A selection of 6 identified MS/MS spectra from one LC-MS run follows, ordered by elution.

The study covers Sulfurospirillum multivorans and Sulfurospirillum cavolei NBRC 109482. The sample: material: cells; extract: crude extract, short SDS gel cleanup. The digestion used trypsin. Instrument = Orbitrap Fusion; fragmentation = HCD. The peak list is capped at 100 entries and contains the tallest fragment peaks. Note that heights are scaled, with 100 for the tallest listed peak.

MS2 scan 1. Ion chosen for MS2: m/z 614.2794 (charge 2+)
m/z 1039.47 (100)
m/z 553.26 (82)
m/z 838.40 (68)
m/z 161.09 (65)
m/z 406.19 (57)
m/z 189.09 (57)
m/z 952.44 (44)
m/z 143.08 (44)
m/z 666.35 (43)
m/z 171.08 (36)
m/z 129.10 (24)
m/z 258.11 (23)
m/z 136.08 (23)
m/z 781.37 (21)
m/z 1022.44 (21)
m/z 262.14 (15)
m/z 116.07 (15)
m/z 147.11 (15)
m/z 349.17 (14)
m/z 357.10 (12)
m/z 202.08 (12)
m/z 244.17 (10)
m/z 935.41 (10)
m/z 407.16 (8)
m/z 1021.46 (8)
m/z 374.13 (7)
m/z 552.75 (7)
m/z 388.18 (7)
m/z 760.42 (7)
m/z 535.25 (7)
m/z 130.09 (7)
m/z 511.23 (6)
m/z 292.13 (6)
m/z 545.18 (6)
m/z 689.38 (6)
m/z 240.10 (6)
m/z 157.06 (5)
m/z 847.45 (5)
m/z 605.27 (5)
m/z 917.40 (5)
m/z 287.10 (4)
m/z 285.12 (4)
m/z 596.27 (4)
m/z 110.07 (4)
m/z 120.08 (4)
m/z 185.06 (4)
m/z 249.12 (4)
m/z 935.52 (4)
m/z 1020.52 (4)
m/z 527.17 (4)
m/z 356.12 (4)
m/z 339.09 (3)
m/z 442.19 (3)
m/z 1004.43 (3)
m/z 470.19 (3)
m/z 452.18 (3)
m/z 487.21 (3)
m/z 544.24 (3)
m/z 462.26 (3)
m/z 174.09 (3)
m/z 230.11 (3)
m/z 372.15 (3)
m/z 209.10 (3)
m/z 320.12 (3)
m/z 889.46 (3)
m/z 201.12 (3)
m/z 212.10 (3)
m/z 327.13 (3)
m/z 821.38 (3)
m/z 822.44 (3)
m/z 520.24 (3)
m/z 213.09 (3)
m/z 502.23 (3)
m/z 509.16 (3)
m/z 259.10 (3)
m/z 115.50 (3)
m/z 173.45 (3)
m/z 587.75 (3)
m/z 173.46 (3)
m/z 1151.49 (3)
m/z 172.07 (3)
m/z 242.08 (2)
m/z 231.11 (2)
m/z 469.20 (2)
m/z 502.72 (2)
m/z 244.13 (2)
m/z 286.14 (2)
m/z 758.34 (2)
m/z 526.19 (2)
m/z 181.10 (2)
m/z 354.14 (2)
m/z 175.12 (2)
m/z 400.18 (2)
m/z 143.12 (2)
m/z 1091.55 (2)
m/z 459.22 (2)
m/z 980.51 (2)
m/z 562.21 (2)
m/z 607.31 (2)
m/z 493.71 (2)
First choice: STSNGDIFGSDK (near certain)
Calculated mass: 1226.5415 Da | Error: +2.2 ppm | Backbone bonds with an ion: 10 of 11 | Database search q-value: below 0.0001
Ions assigned: 120.08 (imm. F); 129.10 (y1-H2O); 130.09 (y1-NH3); 147.11 (y1); 161.09 (a2); 171.08 (b2-H2O); 172.07 (int NG); 174.09 (int SN-CO); 189.09 (b2); 202.08 (int SN); 244.13 (y2-H2O); 258.11 (b3-H2O); 259.10 (int SNG); 262.14 (y2); 286.14 (int GDI); 287.10 (int NGD); 292.13 (int FGS); 349.17 (y3); 372.15 (b4-H2O); 374.13 (int SNGD); 388.18 (y4-H2O); 400.18 (int NGDI); 406.19 (y4); 407.16 (int FGSD); 511.23 (y10-H2O^2); 520.24 (y10^2); 535.25 (y5-H2O); 545.18 (b6-NH3); 553.26 (y5); 562.21 (b6); 605.27 (p-H2O^2); 666.35 (y6); 781.37 (y7); 838.40 (y8); 935.41 (y9-NH3); 952.44 (y9); 1021.46 (y10-H2O); 1022.44 (y10-NH3); 1039.47 (y10)

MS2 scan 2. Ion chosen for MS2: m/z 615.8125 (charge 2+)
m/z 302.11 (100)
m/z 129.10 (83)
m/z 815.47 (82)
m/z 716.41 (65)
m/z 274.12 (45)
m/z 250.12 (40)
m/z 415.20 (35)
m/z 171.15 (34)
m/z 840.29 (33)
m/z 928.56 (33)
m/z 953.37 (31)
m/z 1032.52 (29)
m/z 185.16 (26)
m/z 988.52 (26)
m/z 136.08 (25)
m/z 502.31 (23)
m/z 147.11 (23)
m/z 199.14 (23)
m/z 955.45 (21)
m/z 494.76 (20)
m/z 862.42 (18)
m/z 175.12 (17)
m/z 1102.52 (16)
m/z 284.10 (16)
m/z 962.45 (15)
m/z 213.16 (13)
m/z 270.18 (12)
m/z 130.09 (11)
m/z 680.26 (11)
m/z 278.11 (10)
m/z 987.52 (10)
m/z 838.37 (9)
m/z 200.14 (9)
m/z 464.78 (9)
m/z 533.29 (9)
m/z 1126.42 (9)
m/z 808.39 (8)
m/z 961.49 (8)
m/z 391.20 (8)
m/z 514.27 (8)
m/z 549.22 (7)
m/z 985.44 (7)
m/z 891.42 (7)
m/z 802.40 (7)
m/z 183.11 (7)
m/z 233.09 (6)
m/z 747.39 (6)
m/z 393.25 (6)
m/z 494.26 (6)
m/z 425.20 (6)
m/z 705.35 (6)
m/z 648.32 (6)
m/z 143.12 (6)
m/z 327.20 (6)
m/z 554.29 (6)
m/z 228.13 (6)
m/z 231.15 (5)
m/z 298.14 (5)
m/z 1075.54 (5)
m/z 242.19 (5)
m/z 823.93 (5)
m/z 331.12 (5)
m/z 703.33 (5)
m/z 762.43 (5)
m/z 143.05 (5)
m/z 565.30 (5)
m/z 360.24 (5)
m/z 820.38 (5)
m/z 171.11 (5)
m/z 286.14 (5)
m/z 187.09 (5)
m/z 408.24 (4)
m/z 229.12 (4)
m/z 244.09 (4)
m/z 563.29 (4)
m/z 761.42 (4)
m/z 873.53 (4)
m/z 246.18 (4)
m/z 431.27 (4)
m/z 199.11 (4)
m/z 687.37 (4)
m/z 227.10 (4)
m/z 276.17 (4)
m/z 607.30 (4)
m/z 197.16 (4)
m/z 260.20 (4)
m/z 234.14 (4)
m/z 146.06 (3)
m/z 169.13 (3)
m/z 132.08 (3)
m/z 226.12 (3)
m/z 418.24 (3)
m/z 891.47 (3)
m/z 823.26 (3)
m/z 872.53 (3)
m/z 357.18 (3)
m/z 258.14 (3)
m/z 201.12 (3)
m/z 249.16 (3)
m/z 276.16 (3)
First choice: KFFNEGDFVK (very likely)
Calculated mass: 1229.6081 Da | Error: +1.9 ppm | Backbone bonds with an ion: 7 of 9 | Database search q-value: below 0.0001
Ions assigned: 129.10 (y1-H2O); 130.09 (y1-NH3); 147.11 (y1); 246.18 (y2); 276.17 (b2); 393.25 (y3); 565.30 (y5); 607.30 (p-NH3^2); 648.32 (b5-H2O); 808.39 (y7); 838.37 (b7); 955.45 (y8); 985.44 (b8); 1102.52 (y9)
Probable co-eluting peptide: DWIVVDAAGKR, charge 2, m/z 615.34; its peaks: 175.12 (y1); 302.11 (b2); 360.24 (y3); 415.20 (b3); 431.27 (y4); 502.31 (y5); 514.27 (b4); 716.41 (y7); 815.47 (y8); 928.56 (y9)

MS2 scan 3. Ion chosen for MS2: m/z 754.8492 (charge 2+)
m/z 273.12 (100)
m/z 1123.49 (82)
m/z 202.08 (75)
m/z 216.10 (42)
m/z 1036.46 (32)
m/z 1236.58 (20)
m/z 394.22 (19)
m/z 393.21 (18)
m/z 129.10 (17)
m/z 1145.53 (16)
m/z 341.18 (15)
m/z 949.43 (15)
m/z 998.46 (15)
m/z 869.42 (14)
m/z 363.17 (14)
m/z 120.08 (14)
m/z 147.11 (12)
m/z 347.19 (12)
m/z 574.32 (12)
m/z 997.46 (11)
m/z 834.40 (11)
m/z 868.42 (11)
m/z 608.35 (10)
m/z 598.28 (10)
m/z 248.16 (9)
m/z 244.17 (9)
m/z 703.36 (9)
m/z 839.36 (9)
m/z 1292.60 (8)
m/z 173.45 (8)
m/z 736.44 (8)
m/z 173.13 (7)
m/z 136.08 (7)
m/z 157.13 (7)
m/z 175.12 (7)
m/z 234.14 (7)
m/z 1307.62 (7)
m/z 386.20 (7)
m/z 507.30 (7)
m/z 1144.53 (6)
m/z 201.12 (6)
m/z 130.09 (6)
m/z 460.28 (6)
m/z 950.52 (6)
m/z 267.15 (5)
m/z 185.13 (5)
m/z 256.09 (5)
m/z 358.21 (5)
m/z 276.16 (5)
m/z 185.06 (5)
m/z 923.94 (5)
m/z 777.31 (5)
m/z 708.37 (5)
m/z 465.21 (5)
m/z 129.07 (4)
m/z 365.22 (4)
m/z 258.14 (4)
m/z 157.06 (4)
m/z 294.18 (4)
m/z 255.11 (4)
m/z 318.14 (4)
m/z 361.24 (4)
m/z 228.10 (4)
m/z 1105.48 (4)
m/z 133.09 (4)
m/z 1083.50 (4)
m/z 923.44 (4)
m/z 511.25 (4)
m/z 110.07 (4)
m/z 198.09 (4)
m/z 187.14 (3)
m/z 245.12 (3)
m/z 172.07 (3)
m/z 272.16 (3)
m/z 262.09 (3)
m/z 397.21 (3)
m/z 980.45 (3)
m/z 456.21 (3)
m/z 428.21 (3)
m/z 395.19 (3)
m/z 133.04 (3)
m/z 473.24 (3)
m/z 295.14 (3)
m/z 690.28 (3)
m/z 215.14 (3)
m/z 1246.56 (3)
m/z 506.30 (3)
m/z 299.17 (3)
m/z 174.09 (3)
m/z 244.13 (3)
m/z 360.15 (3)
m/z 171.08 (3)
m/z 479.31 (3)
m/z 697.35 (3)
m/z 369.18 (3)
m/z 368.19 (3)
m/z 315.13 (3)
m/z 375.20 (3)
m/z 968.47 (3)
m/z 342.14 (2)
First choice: SNALSSDMENLAEK (near certain)
Calculated mass: 1507.6824 Da | Error: +0.9 ppm | Backbone bonds with an ion: 12 of 13 | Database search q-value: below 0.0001
Ions assigned: 129.10 (y1-H2O); 130.09 (y1-NH3); 147.11 (y1); 157.13 (int AL-CO); 173.13 (int LS-CO); 174.09 (a2); 185.06 (b2-NH3); 185.13 (int AL); 201.12 (int LS); 202.08 (b2); 245.12 (a3); 255.11 (b3-H2O); 256.09 (b3-NH3); 258.14 (y2-H2O); 272.16 (int ALS); 273.12 (b3); 276.16 (y2); 299.17 (int NAL); 347.19 (y3); 358.21 (a4); 368.19 (b4-H2O); 369.18 (b4-NH3); 386.20 (b4); 428.21 (int ENLA); 456.21 (b5-NH3); 460.28 (y4); 473.24 (b5); 574.32 (y5); 703.36 (y6); 834.40 (y7); 949.43 (y8); 1036.46 (y9); 1105.48 (y10-H2O); 1123.49 (y10); 1236.58 (y11); 1307.62 (y12)
Probable co-eluting peptide: TNFFEGNVSNYSK, charge 2, m/z 753.85; its peaks: 216.10 (b2); 234.14 (y2); 363.17 (b3); 397.21 (y3); 511.25 (y4); 598.28 (y5); 697.35 (y6); 868.42 (y8); 997.46 (y9); 1144.53 (y10)

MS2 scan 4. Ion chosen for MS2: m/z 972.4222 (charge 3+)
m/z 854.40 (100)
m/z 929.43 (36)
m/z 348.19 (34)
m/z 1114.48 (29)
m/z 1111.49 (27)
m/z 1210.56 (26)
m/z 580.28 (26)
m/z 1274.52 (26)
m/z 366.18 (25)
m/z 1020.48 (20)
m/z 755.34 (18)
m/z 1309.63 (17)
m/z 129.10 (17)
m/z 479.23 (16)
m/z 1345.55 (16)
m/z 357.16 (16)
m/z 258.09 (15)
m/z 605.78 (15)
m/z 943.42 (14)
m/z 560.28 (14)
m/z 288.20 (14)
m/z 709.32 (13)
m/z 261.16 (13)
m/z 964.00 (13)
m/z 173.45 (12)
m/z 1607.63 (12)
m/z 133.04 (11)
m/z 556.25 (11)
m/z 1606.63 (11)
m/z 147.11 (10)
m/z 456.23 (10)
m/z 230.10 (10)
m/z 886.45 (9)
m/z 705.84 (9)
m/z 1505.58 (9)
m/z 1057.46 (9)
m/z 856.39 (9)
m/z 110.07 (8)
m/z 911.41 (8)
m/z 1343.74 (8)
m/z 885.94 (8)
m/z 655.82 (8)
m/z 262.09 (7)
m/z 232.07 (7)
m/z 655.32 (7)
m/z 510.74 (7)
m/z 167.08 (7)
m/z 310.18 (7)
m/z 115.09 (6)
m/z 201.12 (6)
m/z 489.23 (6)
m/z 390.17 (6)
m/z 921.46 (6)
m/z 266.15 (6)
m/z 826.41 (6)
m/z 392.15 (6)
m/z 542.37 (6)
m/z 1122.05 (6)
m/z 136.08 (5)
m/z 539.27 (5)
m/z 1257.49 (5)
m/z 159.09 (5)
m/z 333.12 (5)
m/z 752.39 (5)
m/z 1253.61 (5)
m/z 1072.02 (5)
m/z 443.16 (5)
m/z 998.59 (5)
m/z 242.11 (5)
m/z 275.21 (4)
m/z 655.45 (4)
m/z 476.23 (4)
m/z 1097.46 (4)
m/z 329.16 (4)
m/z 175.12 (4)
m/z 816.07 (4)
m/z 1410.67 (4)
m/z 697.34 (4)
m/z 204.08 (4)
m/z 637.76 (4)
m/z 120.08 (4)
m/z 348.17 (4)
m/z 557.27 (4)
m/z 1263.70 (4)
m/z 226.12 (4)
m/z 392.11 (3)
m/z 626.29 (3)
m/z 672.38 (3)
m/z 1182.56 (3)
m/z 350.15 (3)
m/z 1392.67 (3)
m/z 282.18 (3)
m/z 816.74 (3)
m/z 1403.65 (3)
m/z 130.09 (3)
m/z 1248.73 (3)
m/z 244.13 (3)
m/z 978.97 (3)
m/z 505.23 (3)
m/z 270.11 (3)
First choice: DIHPEYVPC[Carbamidomethyl]VVTC[Carbamidomethyl]AC[Carbamidomethyl]GNSFETMSNK (near certain)
Calculated mass: 2914.2394 Da | Error: +1.8 ppm | Backbone bonds with an ion: 20 of 24 | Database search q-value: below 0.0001
Ions assigned: 110.07 (imm. H); 120.08 (imm. F); 129.10 (y1-H2O); 130.09 (y1-NH3); 133.04 (imm. C(cam)); 136.08 (imm. Y); 147.11 (y1); 201.12 (a2); 204.08 (int C[Carbamidomethyl]A-CO); 230.10 (int PC[Carbamidomethyl]-CO); 232.07 (int C[Carbamidomethyl]A); 244.13 (y2-NH3); 258.09 (int PC[Carbamidomethyl]); 261.16 (y2); 262.09 (int TC[Carbamidomethyl]); 333.12 (int TC[Carbamidomethyl]A); 348.17 (b3-H2O); 348.19 (y3); 357.16 (int VPC[Carbamidomethyl]); 366.18 (b3); 390.17 (int PEY); 392.11 (int C[Carbamidomethyl]AC[Carbamidomethyl]); 456.23 (int VPC[Carbamidomethyl]V); 476.23 (b8^2); 479.23 (y4); 489.23 (int PEYV); 556.25 (b9^2); 557.27 (int PC[Carbamidomethyl]VVT); 580.28 (y5); 605.78 (b10^2); 637.76 (y11^2); 655.32 (b11^2); 655.82 (b11^2 13C); 705.84 (b12^2); 709.32 (y6); 755.34 (b6); 826.41 (a7); 854.40 (b7); 856.39 (y7); 943.42 (y8); 1057.46 (y9); 1097.46 (y10-NH3); 1111.49 (b9); 1114.48 (y10); 1182.56 (a10); 1210.56 (b10); 1257.49 (y11-NH3); 1274.52 (y11); 1309.63 (b11); 1345.55 (y12); 1392.67 (b12-H2O); 1410.67 (b12); 1505.58 (y13); 1606.63 (y14); 1607.63 (y14 13C)

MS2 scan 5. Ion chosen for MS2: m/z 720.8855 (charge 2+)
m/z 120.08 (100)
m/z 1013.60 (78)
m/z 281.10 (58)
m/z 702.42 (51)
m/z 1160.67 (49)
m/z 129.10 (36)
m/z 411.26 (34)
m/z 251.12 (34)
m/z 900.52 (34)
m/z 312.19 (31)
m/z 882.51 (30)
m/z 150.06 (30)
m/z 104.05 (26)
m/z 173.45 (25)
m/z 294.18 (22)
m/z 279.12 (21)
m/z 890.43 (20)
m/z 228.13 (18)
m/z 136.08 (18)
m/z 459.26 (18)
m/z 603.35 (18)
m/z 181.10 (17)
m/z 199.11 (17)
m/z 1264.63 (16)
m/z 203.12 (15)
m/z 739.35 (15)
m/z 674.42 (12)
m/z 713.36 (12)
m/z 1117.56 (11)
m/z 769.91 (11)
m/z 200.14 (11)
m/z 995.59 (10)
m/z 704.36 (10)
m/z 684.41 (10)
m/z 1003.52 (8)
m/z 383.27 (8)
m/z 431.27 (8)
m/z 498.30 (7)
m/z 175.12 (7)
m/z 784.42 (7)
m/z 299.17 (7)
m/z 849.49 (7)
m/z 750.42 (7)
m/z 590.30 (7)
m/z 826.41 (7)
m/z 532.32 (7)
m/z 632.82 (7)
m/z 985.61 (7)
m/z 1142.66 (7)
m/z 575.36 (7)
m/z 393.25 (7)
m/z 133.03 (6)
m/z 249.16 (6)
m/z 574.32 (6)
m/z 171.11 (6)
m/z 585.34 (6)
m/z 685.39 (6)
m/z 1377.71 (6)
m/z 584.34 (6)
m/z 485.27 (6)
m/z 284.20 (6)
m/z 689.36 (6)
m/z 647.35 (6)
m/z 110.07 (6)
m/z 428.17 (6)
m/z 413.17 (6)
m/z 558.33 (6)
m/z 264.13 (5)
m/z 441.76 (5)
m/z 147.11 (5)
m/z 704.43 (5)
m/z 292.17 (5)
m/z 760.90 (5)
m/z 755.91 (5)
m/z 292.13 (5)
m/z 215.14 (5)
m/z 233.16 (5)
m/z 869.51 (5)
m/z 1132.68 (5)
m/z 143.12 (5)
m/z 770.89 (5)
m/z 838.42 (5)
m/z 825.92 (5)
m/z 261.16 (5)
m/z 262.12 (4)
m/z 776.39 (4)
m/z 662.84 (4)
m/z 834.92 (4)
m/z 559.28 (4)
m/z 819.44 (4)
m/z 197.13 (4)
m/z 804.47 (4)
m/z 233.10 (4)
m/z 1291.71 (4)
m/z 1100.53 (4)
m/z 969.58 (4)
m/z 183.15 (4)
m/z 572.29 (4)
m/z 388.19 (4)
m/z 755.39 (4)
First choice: KYPTIVPTIFMM (near certain)
Calculated mass: 1439.7557 Da | Error: +0.5 ppm | Backbone bonds with an ion: 7 of 11 | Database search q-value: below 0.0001
Ions assigned: 104.05 (imm. M); 120.08 (imm. F); 136.08 (imm. Y); 150.06 (y1); 171.11 (int PT-CO); 181.10 (int PT-H2O); 197.13 (int VP); 199.11 (int PT); 215.14 (int TI); 233.16 (int IF-CO); 251.12 (int FM-CO); 261.16 (int IF); 279.12 (int FM); 281.10 (y2); 292.17 (b2); 294.18 (int PTI-H2O); 312.19 (int PTI); 411.26 (int PTIV); 428.17 (y3); 441.76 (b8-H2O^2); 459.26 (int PTIF); 498.30 (b9-H2O^2); 575.36 (a5); 585.34 (b5-H2O); 590.30 (int PTIFM); 603.35 (b5); 674.42 (a6); 684.41 (b6-H2O); 685.39 (b6-NH3); 702.42 (b6); 739.35 (y6); 838.42 (y7); 882.51 (b8-H2O); 900.52 (b8); 985.61 (a9); 995.59 (b9-H2O); 1013.60 (b9); 1132.68 (a10); 1142.66 (b10-H2O); 1160.67 (b10); 1291.71 (b11)

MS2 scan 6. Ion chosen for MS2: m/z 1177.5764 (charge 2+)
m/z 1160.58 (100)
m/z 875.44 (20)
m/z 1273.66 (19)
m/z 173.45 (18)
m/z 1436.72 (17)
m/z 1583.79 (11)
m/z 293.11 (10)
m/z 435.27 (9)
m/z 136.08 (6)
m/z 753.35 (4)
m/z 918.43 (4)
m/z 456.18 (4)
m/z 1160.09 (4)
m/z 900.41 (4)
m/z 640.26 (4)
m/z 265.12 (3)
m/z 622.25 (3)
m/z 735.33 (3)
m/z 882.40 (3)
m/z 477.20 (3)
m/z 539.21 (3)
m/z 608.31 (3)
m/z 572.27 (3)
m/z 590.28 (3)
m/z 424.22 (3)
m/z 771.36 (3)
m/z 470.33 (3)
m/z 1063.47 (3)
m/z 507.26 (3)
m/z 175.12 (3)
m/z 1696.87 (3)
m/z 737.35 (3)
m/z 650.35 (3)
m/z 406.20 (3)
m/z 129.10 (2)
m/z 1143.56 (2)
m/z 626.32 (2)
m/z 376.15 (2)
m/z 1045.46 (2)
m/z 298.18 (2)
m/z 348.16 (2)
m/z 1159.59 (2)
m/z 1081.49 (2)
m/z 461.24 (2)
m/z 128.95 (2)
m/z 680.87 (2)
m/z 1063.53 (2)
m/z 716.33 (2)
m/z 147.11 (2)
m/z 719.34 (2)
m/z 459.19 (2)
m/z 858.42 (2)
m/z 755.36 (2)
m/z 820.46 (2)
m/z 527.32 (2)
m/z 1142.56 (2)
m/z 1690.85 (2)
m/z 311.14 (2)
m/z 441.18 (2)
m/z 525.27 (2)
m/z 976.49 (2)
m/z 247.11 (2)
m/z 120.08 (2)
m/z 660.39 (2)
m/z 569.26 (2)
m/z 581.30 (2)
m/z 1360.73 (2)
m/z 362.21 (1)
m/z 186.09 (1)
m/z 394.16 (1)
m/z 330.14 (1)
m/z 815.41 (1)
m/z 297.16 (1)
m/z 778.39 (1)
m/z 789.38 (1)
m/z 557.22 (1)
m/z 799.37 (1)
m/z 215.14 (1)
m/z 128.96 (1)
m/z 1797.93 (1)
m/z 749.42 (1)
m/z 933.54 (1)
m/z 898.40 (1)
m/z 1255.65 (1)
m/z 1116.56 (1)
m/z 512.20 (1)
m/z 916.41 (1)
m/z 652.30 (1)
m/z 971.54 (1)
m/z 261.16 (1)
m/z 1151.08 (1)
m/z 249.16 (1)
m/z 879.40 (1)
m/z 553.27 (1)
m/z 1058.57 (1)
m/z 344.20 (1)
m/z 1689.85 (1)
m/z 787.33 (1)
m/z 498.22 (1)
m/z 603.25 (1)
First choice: YEYTTLFYIPSTPPMDLFR (near certain)
Calculated mass: 2353.1341 Da | Error: +1.8 ppm | Backbone bonds with an ion: 14 of 18 | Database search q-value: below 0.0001
Ions assigned: 120.08 (imm. F); 136.08 (imm. Y); 175.12 (y1); 215.14 (int TL); 261.16 (int LF); 265.12 (a2); 293.11 (b2); 298.18 (int IPS); 311.14 (int FY); 344.20 (int TLF-H2O); 362.21 (int TLF); 376.15 (int EYT-H2O); 394.16 (int EYT); 424.22 (int LFY); 435.27 (y3); 441.18 (int PPMD); 456.18 (b3); 461.24 (int YIPS); 525.27 (int TLFY); 539.21 (b4-H2O); 557.22 (b4); 640.26 (b5-H2O); 753.35 (b6-H2O); 771.36 (b6); 778.39 (y6); 858.42 (y7-NH3); 875.44 (y7); 900.41 (b7-H2O); 918.43 (b7); 976.49 (y8); 1063.47 (b8-H2O); 1063.53 (y9); 1081.49 (b8); 1142.56 (y10-H2O); 1143.56 (y10-H2O 13C); 1160.58 (y10); 1255.65 (y11-H2O); 1273.66 (y11); 1436.72 (y12); 1583.79 (y13); 1696.87 (y14); 1797.93 (y15)